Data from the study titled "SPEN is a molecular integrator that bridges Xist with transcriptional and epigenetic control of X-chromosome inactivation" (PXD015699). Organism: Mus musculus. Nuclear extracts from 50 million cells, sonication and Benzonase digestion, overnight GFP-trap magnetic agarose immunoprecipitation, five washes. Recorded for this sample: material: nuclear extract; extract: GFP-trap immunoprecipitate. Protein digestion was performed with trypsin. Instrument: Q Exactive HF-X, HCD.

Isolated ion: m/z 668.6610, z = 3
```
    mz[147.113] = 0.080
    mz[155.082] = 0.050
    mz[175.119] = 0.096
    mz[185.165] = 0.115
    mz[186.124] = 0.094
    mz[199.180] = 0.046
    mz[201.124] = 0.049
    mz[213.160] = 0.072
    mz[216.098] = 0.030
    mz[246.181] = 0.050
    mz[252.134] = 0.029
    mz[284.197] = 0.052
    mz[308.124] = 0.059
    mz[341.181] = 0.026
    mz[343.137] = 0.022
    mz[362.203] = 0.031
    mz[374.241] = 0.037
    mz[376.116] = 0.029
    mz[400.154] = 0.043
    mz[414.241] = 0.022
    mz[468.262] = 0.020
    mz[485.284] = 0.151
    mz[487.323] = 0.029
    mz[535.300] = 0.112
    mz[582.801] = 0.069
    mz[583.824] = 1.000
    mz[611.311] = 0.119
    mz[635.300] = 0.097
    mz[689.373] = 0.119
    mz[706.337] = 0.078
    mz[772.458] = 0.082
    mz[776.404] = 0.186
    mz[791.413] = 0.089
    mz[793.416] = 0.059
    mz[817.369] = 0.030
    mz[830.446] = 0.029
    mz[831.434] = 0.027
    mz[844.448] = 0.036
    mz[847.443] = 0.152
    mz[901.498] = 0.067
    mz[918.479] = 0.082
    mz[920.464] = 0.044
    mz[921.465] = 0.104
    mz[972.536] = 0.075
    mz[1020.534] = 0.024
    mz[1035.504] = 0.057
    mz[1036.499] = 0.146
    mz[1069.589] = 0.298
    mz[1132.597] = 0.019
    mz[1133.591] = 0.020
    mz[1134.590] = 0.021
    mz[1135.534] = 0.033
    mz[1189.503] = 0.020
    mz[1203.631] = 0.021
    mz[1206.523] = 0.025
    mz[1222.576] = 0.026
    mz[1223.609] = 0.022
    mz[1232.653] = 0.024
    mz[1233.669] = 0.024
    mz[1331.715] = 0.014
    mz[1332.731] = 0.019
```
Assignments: y1 (147.113), y3 (362.203), y6 (635.300), y7 (706.337), y11 (1206.523), b2 (213.160), b3 (284.197), y8-NH3 (817.369), y11-NH3 (1189.503), a2 (185.165)
Candidate: VIAVMNAVEENQASGESQK, probability 90%
Precursor mass error: -0.9 ppm
Share of listed intensity explained: 13%
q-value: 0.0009
Source protein: DNA (cytosine-5)-methyltransferase 3A (Dnmt3a, O88508)
Position in protein: 216-234
Protein's organism: Mus musculus
Measured neutral mass: 2002.961 Da
Stretches of unproven order: V1-I2, V4-V8, E9-Q12, S14-E16, S17-Q18